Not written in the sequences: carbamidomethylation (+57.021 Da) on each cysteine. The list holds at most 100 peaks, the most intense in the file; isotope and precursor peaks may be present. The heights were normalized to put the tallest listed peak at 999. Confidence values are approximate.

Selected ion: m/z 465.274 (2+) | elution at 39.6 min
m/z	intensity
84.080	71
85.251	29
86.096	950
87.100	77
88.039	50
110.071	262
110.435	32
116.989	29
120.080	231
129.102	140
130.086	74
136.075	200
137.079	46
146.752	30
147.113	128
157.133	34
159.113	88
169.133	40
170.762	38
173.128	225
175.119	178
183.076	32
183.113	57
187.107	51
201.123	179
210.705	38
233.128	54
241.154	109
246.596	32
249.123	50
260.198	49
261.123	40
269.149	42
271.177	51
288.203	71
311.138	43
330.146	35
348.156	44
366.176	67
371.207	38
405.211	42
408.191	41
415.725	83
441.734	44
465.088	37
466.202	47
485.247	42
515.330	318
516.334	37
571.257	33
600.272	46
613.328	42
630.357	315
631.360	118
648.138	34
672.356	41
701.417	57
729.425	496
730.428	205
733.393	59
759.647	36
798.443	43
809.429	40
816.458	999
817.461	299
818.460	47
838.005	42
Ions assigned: L/I immonium (86.10) | L/I immonium M+1 (87.10) | D immonium (88.04) | int(SV-CO) (159.11) | a2 (173.13) | y1 (175.12) | b2-H2O (183.11) | int(SV) (187.11) | b2 (201.12) | y2-NH3 (271.18) | y2 (288.20) | y4 (515.33) | y4 M+1 (516.33) | y5-NH3 (613.33) | y5 (630.36) | y5 M+1 (631.36) | y6 (729.43) | y6 M+1 (730.43) | y7-H2O (798.44) | y7 (816.46) | y7 M+1 (817.46) | y7 M+2 (818.46)
Peptide call: ISVDNILR
Probability: 99%
Also possible: none in contention
Molecular formula: C40H72N12O13
Calculated mass: 928.5342 Da
Bonds covered: 6 of 7
Precursor neutral mass: 928.533 Da
Order not shown by the fragments: N5-I6

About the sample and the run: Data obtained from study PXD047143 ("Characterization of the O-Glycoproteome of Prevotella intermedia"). The sample was sourced from Prevotella intermedia ATCC 25611 = DSM 20706. Sample conditions: strain: ATCC 25611. The peptides come from proteins digested with trypsin. Run on Orbitrap Fusion Lumos.